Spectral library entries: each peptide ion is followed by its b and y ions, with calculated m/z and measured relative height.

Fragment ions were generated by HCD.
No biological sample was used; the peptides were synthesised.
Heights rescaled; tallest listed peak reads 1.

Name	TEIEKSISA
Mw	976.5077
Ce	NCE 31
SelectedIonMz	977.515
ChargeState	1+
#Ion m/z  Relative  ion
231.10  1.000  b2
344.18  0.550  b3
473.22  0.610  b4
505.30  0.520  y5
601.32  0.290  b5
634.34  0.130  y6
688.35  0.960  b6
801.44  0.270  b7
888.47  0.170  b8
//

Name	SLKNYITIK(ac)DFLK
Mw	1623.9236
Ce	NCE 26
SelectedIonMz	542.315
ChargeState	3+
#Ion m/z  Relative  ion
147.11  0.060  y1
201.12  0.030  b2
260.20  0.020  y2
303.67  0.020  b5++
329.22  0.010  b3
346.70  0.090  y5++
360.21  0.030  b6++
403.24  0.100  y6++
407.27  0.040  y3
410.73  0.120  b7++
443.26  0.030  b4
453.77  0.130  y7++
522.29  0.120  y4
606.32  0.660  b5
692.40  0.530  y5
712.91  0.090  y11++
719.41  0.140  b6
805.48  0.340  y6
820.46  0.090  b7
906.53  1.000  y7
933.54  0.020  b8
//

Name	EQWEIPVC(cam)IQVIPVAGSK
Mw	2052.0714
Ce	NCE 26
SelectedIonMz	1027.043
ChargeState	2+
#Ion m/z  Relative  ion
258.11  0.100  b2
291.17  0.040  y3
362.20  0.050  y4
444.19  0.070  b3
558.32  0.440  y6
573.23  0.390  b4
671.41  0.080  y7
684.39  0.120  y13++
686.31  0.380  b5
740.93  0.060  y14++
770.48  0.030  y8
882.44  0.020  b7
898.54  0.090  y9
1011.62  0.030  y10
1042.47  0.020  b8
1155.55  0.020  b9
1171.65  0.080  y11
1270.72  0.010  y12
1367.77  1.000  y13
1382.68  0.020  b11
1480.86  0.060  y14
1495.76  0.030  b12
1609.90  0.020  y15
//

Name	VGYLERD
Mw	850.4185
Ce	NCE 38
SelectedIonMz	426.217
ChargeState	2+
#Ion m/z  Relative  ion
157.10  0.110  b2
290.15  0.140  y2
320.16  0.030  b3
419.19  0.250  y3
532.27  0.450  y4
695.34  0.310  y5
752.36  1.000  y6
//

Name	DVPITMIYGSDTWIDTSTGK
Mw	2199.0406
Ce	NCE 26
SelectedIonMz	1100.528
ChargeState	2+
#Ion m/z  Relative  ion
147.11  0.040  y1
204.13  0.110  y2
305.18  0.040  y3
312.16  0.210  b3
392.21  0.140  y4
493.26  0.170  y5
526.29  0.160  b5
608.29  0.400  y6
657.33  0.190  b6
721.37  0.240  y7
770.41  0.410  b7
907.45  0.160  y8
933.48  0.220  b8
990.50  0.060  b9
993.48  1.000  y18++
1008.50  0.160  y9
1123.53  0.180  y10
1210.56  0.210  y11
1267.58  0.890  y12
1430.64  0.800  y13
1543.73  0.240  y14
//